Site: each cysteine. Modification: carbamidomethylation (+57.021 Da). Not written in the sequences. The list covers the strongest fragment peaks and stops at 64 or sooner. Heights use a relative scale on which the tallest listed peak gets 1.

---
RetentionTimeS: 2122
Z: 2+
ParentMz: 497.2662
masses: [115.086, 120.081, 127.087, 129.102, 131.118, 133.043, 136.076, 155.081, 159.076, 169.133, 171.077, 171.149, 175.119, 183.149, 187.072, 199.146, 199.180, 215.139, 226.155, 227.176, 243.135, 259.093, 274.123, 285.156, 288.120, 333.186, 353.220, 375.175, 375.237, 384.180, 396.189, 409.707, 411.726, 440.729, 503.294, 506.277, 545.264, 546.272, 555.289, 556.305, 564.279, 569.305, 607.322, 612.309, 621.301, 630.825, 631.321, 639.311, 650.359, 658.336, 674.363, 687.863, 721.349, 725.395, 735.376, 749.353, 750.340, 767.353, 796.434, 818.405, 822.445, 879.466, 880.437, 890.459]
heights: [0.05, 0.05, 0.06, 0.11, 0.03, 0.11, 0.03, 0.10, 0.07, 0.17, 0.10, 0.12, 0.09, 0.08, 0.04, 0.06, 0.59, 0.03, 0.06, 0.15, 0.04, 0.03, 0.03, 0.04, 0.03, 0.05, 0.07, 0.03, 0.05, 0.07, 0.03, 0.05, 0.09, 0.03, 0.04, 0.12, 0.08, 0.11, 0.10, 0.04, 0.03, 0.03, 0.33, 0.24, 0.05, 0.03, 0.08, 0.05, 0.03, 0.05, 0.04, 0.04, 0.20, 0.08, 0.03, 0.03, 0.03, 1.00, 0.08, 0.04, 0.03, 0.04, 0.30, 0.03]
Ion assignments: 175.119 is y1 | 375.237 is y3 | 506.277 is y4 | 607.322 is y5 | 767.353 is y6 | 384.180 is y6²⁺ | 880.437 is y7 | 227.176 is b2 | 375.175 is y6-H2O²⁺ | 199.180 is a2 | 274.123 is int LC | 133.043 is imm C(cam)
Top hit: ILCTMSIR
Match confidence: confident
Formula: C41H76N12O12S2 | Theoretical neutral mass: 992.5147 Da | Precursor error: +3.2 ppm | Share of listed intensity explained: 47% | Bonds covered: 6 of 7 | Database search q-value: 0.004 | From protein: Calcium load-activated calcium channel (Tmco1, Q5I0H4) | Protein's organism: Rattus norvegicus | Observed mass: 992.518 Da | Cleavage: one end was not made by the enzyme | Stretches of unproven order: S6-I7

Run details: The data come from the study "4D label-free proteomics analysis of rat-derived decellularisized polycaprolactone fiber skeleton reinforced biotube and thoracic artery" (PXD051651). Biological source: Rattus norvegicus. Conditions of this sample: material: decellularized polycaprolactone fiber reinforced biotube. Digestion: trypsin. MS instrument: Orbitrap Fusion | fragmentation: HCD.